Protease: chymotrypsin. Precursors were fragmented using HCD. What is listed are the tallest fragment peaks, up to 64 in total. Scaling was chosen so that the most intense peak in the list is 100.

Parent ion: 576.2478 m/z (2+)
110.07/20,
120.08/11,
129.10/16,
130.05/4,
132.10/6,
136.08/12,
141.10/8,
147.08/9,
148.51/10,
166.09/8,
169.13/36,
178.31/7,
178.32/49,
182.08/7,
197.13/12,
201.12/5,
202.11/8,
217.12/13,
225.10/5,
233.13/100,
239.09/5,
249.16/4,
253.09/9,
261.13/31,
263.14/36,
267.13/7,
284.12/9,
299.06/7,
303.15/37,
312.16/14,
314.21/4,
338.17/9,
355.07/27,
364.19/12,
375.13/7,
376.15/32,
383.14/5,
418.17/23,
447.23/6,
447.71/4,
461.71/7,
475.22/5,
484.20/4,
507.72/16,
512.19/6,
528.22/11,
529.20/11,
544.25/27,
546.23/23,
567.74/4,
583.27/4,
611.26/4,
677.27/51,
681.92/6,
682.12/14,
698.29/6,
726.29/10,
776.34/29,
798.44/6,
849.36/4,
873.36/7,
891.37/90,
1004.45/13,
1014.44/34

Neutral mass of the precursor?
1150.481 Da, where the mass equals 2 times (m/z − 1.00728).

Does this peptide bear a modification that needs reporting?
Yes. To report: oxidation on M1.

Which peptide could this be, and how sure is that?
M[+15.9949]LDVMQDHF (99%)

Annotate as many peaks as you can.
mz,ion
110.07,H immonium
120.08,F immonium
166.09,y1+
197.13,b2-CH4SO+
225.10,int(DH-CO)
233.13,a2+
253.09,int(DH)
261.13,b2+
303.15,y2+
312.16,b3-CH4SO+
375.13,int(MQD)
376.15,b3+
418.17,y3+
447.23,a4+
475.22,b4+
512.19,int(MQDH)
528.22,y4-H2O+
529.20,y4-NH3+
544.25,p-CH4SO++
546.23,y4+
567.74,p-NH3++
677.27,y5+
776.34,y6+
849.36,b7+
873.36,y7-H2O+
891.37,y7+
1004.45,y8+

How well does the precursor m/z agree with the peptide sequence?
Calc. m/z 576.2466, error +2.0 ppm.

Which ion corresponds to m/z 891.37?
For m/z 891.37, the assignment is y7+: the last 7 residues (DVMQDHF), charge 1+.